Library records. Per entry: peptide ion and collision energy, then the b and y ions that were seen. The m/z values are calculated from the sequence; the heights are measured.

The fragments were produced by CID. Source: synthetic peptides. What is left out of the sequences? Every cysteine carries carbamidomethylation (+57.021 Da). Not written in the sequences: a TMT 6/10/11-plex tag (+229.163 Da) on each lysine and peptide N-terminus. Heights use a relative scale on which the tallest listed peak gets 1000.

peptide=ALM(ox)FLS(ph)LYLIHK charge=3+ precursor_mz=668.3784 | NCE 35
(257.171,270) [y2++]
(301.207,60) [b1]
(313.713,140) [y3++]
(370.255,210) [y4++]
(376.276,840) [y1]
(414.291,70) [b2]
(451.787,100) [y5++]
(508.329,330) [y6++]
(513.335,1000) [y2]
(561.327,170) [b3]
(591.828,500) [y7++]
(626.419,640) [y3]
(648.370,180) [y8++]
(708.395,170) [b4]
(739.503,130) [y4]
(795.422,30) [y10++]
(814.430,200) [b11++]
(821.479,180) [b5]
(902.566,80) [y5]
(988.478,50) [b6]
(1015.650,20) [y6]
(1101.562,80) [b7]
(1182.649,60) [y7]
(1264.625,50) [b8]
(1295.733,10) [y8]
(1377.709,40) [b9]
(1490.793,40) [b10]

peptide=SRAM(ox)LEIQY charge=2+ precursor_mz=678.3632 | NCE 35
(310.140,30) [y2]
(402.734,10) [b5++]
(423.224,10) [y3]
(467.255,180) [b6++]
(473.303,20) [b2]
(523.797,130) [b7++]
(544.340,20) [b3]
(587.826,1000) [b8++]
(691.376,10) [b4]
(804.460,10) [b5]
(933.503,100) [b6]
(1046.587,160) [b7]
(1174.645,20) [b8]

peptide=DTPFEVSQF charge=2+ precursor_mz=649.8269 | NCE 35
(294.145,60) [y2]
(345.197,10) [b1]
(381.177,320) [y3]
(446.245,60) [b2]
(480.245,80) [y4]
(543.298,20) [b3]
(609.288,60) [y5]
(690.366,80) [b4]
(819.409,410) [b5]
(853.409,30) [y7]
(918.477,1000) [b6]
(1005.509,160) [b7]
(1133.568,20) [b8]

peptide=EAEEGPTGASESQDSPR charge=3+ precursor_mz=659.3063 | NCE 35
(272.172,730) [y2]
(301.648,54) [y5++]
(345.164,108) [y6++]
(359.204,622) [y3]
(409.686,54) [y7++]
(430.250,135) [b2]
(453.202,81) [y8++]
(474.231,568) [y4]
(488.720,54) [y9++]
(517.231,351) [y10++]
(559.292,243) [b3]
(567.755,270) [y11++]
(602.289,757) [y5]
(616.281,703) [y12++]
(644.792,1000) [y13++]
(688.335,622) [b4]
(689.321,784) [y6]
(709.313,108) [y14++]
(745.357,432) [b5]
(773.834,162) [y15++]
(818.364,486) [y7]
(842.409,54) [b6]
(905.396,568) [y8]
(943.457,378) [b7]
(976.433,135) [y9]
(1000.478,81) [b8]
(1033.454,216) [y10]
(1071.516,270) [b9]
(1158.548,81) [b10]
(1287.590,54) [b11]
(1288.576,54) [y13]

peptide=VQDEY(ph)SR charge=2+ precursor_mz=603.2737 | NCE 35
(175.119,30) [y1]
(262.151,10) [y2]
(329.239,100) [b1]
(375.129,50) [y5++]
(439.158,10) [y6++]
(457.297,80) [b2]
(505.181,90) [y3]
(572.324,1000) [b3]
(634.223,320) [y4]
(701.367,140) [b4]
(749.250,60) [y5]
(944.396,100) [b5]
(1031.428,90) [b6]

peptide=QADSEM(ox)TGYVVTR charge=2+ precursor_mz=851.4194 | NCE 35
(276.167,10) [y2]
(358.229,150) [b1]
(375.235,30) [y3]
(429.266,90) [b2]
(474.303,30) [y4]
(544.293,1000) [b3]
(631.325,30) [b4]
(637.367,20) [y5]
(694.388,60) [y6]
(760.367,160) [b5]
(795.436,40) [y7]
(907.403,20) [b6]
(942.471,70) [y8]
(1008.451,40) [b7]
(1065.472,30) [b8]
(1071.514,20) [y9]
(1158.546,480) [y10]
(1228.535,40) [b9]
(1273.573,50) [y11]
(1327.604,50) [b10]
(1344.610,90) [y12]
(1426.672,30) [b11]
(1527.720,30) [b12]

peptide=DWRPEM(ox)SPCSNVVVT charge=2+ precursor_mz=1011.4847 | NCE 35
(345.197,112) [b1]
(687.378,31) [b3]
(746.350,20) [y13++]
(803.353,184) [b11++]
(839.390,112) [y14++]
(852.887,377) [b12++]
(875.429,10) [y8]
(902.421,1000) [b13++]
(913.473,41) [b5]
(951.956,428) [b14++]
(962.461,10) [y9]
(1060.508,10) [b6]
(1147.540,10) [b7]
(1335.592,31) [y12]
(1677.772,102) [y14]

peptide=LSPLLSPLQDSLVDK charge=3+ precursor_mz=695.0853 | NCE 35
(343.254,13) [b1]
(376.276,227) [y1]
(430.286,40) [b2]
(491.303,693) [y2]
(517.290,27) [y7++]
(573.832,27) [y8++]
(590.371,1000) [y3]
(622.358,107) [y9++]
(640.423,67) [b4]
(665.874,53) [y10++]
(703.455,53) [y4]
(753.507,387) [b5]
(790.487,67) [y5]
(840.539,440) [b6]
(905.514,53) [y6]
(1050.676,53) [b8]
(1178.735,27) [b9]